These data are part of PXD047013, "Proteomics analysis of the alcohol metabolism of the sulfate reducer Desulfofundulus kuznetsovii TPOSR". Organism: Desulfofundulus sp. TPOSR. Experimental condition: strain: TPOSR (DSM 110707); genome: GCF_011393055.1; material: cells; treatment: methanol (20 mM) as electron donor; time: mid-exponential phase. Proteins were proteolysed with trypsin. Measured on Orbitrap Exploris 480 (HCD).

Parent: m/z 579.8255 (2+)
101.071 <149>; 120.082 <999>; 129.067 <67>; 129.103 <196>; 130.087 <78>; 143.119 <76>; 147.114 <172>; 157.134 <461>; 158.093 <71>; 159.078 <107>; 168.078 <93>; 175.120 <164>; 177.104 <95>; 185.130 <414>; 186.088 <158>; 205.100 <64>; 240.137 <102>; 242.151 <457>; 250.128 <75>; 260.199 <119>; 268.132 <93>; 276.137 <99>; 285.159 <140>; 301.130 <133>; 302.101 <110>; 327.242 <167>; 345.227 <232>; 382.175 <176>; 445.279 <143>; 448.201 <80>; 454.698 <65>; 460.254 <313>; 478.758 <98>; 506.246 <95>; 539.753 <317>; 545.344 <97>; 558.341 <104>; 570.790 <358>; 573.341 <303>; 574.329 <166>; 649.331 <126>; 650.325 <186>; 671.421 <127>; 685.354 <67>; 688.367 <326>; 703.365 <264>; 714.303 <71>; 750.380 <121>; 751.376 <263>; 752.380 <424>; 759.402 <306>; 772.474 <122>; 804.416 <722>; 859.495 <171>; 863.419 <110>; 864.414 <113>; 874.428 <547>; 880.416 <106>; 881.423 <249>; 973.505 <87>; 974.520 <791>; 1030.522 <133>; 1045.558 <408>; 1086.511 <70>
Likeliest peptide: IAGLTEEAQVK - very strong, 99%
Chemical formula: C50H87N13O18; Calculated mass: 1157.6292 Da; Mass error: +6.2 ppm; Backbone bonds with an ion: 8 of 10; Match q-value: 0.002; Protein match: 2-oxoglutarate reductase (SAMN02745219_00779, A0A1M6CW12); Protein positions: 279-289; Cleavage: one end was not made by the enzyme; Residues the ladder does not order: A8-V10
Annotation: 101.071 (imm Q), 129.103 (y1-H2O), 130.087 (y1-NH3), 147.114 (y1), 157.134 (a2), 185.130 (b2), 242.151 (b3), 445.279 (y4), 478.758 (y9-H2O^2+), 574.329 (y5), 685.354 (y6-H2O), 703.365 (y6), 804.416 (y7), 974.520 (y9), 1045.558 (y10)